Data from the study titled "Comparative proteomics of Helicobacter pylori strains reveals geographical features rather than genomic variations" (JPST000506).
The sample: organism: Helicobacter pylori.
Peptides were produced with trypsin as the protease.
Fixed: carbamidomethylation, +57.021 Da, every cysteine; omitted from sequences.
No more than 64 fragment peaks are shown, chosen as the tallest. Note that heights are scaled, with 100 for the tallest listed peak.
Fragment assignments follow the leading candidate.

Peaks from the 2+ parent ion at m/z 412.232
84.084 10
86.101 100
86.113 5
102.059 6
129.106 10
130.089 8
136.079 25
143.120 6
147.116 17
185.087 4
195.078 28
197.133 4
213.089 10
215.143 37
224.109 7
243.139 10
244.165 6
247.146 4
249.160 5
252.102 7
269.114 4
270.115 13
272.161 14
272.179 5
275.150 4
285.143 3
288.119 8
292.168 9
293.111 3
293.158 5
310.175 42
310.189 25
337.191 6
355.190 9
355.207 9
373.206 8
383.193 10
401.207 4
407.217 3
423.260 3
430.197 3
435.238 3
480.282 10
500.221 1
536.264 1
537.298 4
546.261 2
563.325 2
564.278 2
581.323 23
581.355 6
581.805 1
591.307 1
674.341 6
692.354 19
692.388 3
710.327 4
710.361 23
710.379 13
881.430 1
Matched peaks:
m/z 147.12: y1 +K
m/z 310.18: y2 +Y
m/z 423.26: y3 +I
m/z 480.28: y4 +G
m/z 581.32: y5 +T
m/z 710.38: y6 +E
m/z 243.14: b2 +IE
m/z 401.21: b4 +TG
m/z 130.09: y1-NH3
m/z 292.17: y2-H2O
m/z 563.33: y5-H2O
m/z 692.35: y6-H2O
m/z 383.19: b4-H2O
m/z 215.14: a2
m/z 272.16: internal TGI
m/z 288.12: internal ETG
Sequence: IETGIYK (secure)
Modified residues: none
Elemental formula: C38H62N8O12
Share of listed intensity explained: 37%
Backbone bonds with an ion: 6 of 6
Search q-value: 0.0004
Organism: Helicobacter pylori
Neutral mass: 822.449 Da